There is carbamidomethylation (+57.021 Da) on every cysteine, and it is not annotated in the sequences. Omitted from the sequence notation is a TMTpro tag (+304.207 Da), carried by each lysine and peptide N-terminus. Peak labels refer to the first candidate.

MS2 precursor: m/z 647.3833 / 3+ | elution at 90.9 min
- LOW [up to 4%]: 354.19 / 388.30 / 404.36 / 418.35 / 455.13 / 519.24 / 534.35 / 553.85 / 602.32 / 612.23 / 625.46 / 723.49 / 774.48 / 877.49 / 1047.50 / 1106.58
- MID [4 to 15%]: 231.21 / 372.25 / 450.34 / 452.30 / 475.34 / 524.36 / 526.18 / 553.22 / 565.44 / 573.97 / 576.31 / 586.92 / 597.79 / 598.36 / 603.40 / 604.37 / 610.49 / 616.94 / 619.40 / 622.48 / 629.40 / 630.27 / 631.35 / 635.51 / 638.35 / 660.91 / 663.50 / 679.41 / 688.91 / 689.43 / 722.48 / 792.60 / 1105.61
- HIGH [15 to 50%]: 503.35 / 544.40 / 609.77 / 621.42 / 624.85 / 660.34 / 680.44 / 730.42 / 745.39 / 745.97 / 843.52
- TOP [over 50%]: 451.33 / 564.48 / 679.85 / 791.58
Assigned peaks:
- y_1, 451.33
- b_10-H2O^2+, 679.85
- y_2, 564.48
- b_11^2+, 745.39
- y_3, 621.42
- b_8^2+, 609.77
- b_9^2+, 660.34
- b_7-H2O^2+, 544.40
- y_4, 722.48
- b_7^2+, 553.22
- b_10^2+, 688.91
- y_1 iso1, 452.30
- b_7, 1105.61
- y_9^2+, 619.40
- y_2 iso1, 565.44
- y_3-NH3, 604.37
- y_3 iso1, 622.48
- y_3-H2O, 603.40
- y_4 iso1, 723.49
- b_7 iso1, 1106.58
- b_1, 404.36
Interpretation: VWLGDTEITGLK
Conf.: firm, 99%
Precursor mass error: +0.3 ppm
Intensity explained: 51%
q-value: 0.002
Source protein: Methionine ABC transporter ATP-binding protein (KY5_0389, A0A291Q1M0)
Protein positions: 80-91
Measured neutral mass: 1939.128 Da
Residues the ladder does not order: W2-L3, G4-E7

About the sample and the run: Sample source (organism): Streptomyces formicae. Recorded for this sample: material: whole-cell biomass; medium: SFM agar; time: 5 days growth. Proteins were digested with trypsin. MS2 spectra: CID, acquired on Orbitrap Eclipse. Fragment tolerance: 0.5 m/z.